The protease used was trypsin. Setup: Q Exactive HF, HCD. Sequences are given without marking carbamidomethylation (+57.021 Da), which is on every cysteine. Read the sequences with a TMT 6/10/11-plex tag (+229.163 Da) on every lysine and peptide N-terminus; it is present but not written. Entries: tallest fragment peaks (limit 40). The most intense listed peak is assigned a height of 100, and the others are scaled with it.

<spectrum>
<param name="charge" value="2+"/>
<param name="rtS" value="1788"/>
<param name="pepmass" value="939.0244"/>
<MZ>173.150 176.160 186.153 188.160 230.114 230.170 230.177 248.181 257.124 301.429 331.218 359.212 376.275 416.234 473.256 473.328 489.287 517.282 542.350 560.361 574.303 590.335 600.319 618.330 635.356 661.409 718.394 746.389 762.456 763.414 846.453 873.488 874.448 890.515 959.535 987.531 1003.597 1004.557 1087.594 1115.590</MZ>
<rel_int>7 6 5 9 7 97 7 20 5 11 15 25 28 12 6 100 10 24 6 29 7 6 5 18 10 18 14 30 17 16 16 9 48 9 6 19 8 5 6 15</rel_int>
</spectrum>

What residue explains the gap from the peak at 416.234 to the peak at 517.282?
The match is threonine (T): gap 101.048, residue mass 101.048.

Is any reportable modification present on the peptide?
Nope.

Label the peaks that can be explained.
- y1, 376.275
- y2, 473.328
- y3, 560.361
- y4, 661.409
- y5, 762.456
- y6, 890.515
- y7, 1003.597
- b1, 359.212
- b2, 416.234
- b3, 517.282
- b4, 618.330
- b5, 746.389
- b6, 874.448
- b7, 987.531
- b8, 1115.590
- y3-H2O, 542.350
- y6-NH3, 873.488
- b4-H2O, 600.319
- a1, 331.218
- a3, 489.287
- a4, 590.335
- a5, 718.394
- a6, 846.453
- a7, 959.535
- a8, 1087.594
- internal-TQ, 230.114
- internal-QQ, 257.124
- whole tag, 230.170

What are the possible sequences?
- EGTTQQLQTTSPK (99%)

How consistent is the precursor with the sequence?
The m/z calculates to 939.0227, so the error is +1.9 ppm.

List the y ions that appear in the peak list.
y1, y2, y3, y4, y5, y6 and y7.

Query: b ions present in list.
b1, b2, b3, b4, b5, b6, b7 and b8.

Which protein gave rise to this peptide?
RNA-binding protein 26 (Rbm26, Q6NZN0), residues 611 to 623.